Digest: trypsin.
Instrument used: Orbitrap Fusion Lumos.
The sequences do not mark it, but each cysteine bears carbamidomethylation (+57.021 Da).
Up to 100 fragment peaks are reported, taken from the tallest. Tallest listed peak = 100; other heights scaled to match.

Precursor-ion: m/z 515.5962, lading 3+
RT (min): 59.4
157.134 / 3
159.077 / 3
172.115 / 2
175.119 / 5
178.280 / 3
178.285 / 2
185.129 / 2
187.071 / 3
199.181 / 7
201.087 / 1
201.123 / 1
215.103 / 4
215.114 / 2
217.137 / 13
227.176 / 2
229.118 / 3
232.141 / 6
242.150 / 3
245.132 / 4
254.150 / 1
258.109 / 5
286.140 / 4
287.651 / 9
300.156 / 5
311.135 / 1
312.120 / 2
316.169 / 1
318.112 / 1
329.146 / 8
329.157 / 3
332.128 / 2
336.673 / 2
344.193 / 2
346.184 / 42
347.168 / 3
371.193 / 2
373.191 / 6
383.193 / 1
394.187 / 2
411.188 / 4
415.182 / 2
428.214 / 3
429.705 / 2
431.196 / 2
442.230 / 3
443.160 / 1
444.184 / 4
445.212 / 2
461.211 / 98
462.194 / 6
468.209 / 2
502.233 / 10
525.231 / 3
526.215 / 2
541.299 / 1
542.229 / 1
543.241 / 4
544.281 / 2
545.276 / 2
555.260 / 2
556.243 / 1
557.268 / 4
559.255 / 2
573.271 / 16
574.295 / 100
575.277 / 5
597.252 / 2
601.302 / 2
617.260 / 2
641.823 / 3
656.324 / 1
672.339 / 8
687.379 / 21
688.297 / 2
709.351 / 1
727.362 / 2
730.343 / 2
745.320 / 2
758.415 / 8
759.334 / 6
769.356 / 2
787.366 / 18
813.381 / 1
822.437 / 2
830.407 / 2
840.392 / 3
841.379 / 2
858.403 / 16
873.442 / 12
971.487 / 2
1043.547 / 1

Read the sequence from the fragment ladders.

Precursor m/z = 515.5962, charge = 3+, neutral mass = 1543.767 Da.

y series read C-terminus first; origin at water plus a proton (19.018):
y1 175.119: +156.101 = R
y2 232.141: +57.022 = G
y3 346.184: +114.043 = N
y4 461.211: +115.027 = D
y5 574.295: +113.084 = L/I
y6 687.379: +113.084 = L/I
y7 758.415: +71.036 = A
y8 873.442: +115.027 = D
y10 1043.547: +170.105 = a gap that may be A + V, or G + L/I (this step gives no order)
From the last y ion up to MH+: 501.23 = residues left unassigned

With a proton (1.007) as the starting point, the b ladder from the N-terminus reads:
b2 245.132: +244.125 = a gap that may be F + P, or L/I + M (this step gives no order)
b3 373.191: +128.059 = Q
b4 502.233: +129.042 = E
b5 573.271: +71.038 = A
b6 672.339: +99.068 = V
b7 787.366: +115.027 = D
b8 858.403: +71.037 = A
b9 971.487: +113.084 = L/I

Sequence with mass gaps: <gap 244.125>QEAVDALLDNGR. Mass does not tell L from I, so L stands for either.

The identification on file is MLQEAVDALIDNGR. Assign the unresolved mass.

244.125 Da is ML, whose residues add up to 244.125.
The peptide's calculated mass is 1543.766 Da.

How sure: 99%
Ions assigned:
y1	175.119
y2	232.141
y3	346.184
y4	461.211
y5	574.295
y5(2+)	287.651
y6	687.379
y6(2+)	344.193
y7	758.415
y8	873.442
y10	1043.547
b2	245.132
b3	373.191
b4	502.233
b5	573.271
b6	672.339
b7	787.366
b8	858.403
b9	971.487
y2-NH3	215.114
y3-NH3	329.157
y4-NH3	444.184
y5-NH3	557.268
y12-H2O(2+)	641.823
b5-H2O	555.260
b5-NH3	556.243
b7-H2O	769.356
b8-H2O	840.392
b8-NH3	841.379
a2	217.137
a5	545.276
a8	830.407
internal AL-CO	157.134
internal DA-CO	159.077
internal AL	185.129
internal DA	187.071
internal LI-CO	199.181
internal EA	201.087
internal ID-CO	201.123
internal VD	215.103
internal LI	227.176
internal ID	229.118
internal LQ	242.150
internal QE	258.109
internal AVD	286.140
internal EAV	300.156
internal QEA-H2O	311.135
internal QEA	329.146
internal LQE	371.193
internal EAVD	415.182
internal QEAV	428.214
internal LQEA	442.230